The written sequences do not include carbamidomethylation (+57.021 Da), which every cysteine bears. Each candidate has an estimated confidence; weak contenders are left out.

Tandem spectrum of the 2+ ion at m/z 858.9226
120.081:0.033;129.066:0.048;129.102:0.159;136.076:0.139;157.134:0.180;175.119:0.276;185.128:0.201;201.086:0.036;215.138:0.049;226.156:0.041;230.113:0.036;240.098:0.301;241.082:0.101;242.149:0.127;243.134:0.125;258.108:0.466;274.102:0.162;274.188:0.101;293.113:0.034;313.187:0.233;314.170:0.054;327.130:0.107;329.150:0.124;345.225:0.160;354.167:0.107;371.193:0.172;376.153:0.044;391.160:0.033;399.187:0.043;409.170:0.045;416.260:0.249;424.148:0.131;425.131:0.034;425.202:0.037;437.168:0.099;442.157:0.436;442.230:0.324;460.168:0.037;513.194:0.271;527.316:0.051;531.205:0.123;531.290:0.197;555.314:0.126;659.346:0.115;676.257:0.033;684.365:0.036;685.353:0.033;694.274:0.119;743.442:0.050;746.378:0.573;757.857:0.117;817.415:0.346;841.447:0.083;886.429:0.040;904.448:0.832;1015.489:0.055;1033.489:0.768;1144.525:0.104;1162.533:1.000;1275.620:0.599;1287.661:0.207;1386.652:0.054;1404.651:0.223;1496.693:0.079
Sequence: ALQELEESASQDAAVR
ID confidence: 0.99
PTMs: none
Formula: C70H117N21O29
Calculated mass: 1715.8326 Da
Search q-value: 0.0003
Neutral mass: 1715.831 Da
Peak assignments:
120.081:0.033 <n/a>;129.066:0.048 <n/a>;129.102:0.159 <n/a>;136.076:0.139 <n/a>;157.134:0.180 <a2>;175.119:0.276 <y1>;185.128:0.201 <b2>;201.086:0.036 <n/a>;215.138:0.049 <int(EL-28)>;226.156:0.041 <n/a>;230.113:0.036 <int(QE-28)>;240.098:0.301 <int(QE-18)>;241.082:0.101 <n/a>;242.149:0.127 <int(LQ)>;243.134:0.125 <int(EL)>;258.108:0.466 <int(QE)>;274.102:0.162 <n/a>;274.188:0.101 <y2>;293.113:0.034 <n/a>;313.187:0.233 <b3>;314.170:0.054 <n/a>;327.130:0.107 <n/a>;329.150:0.124 <n/a>;345.225:0.160 <y3>;354.167:0.107 <n/a>;371.193:0.172 <int(LQE)>;376.153:0.044 <n/a>;391.160:0.033 <n/a>;399.187:0.043 <n/a>;409.170:0.045 <n/a>;416.260:0.249 <y4>;424.148:0.131 <n/a>;425.131:0.034 <n/a>;425.202:0.037 <b4-17>;437.168:0.099 <n/a>;442.157:0.436 <n/a>;442.230:0.324 <b4>;460.168:0.037 <n/a>;513.194:0.271 <n/a>;527.316:0.051 <a5>;531.205:0.123 <n/a>;531.290:0.197 <y5>;555.314:0.126 <b5>;659.346:0.115 <y6>;676.257:0.033 <n/a>;684.365:0.036 <n/a>;685.353:0.033 <n/a>;694.274:0.119 <n/a>;743.442:0.050 <n/a>;746.378:0.573 <y7>;757.857:0.117 <y14-18^2>;817.415:0.346 <y8>;841.447:0.083 <n/a>;886.429:0.040 <n/a>;904.448:0.832 <y9>;1015.489:0.055 <y10-18>;1033.489:0.768 <y10>;1144.525:0.104 <y11-18>;1162.533:1.000 <y11>;1275.620:0.599 <y12>;1287.661:0.207 <n/a>;1386.652:0.054 <y13-18>;1404.651:0.223 <y13>;1496.693:0.079 <n/a>

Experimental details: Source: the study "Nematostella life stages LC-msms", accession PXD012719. In terms of species, the sample is from Nematostella vectensis. Protease for the digest: trypsin. Instrument for these spectra: Q Exactive. These are deconvoluted peaks, so an ion of higher charge, the precursor included, can appear at its 1+ m/z.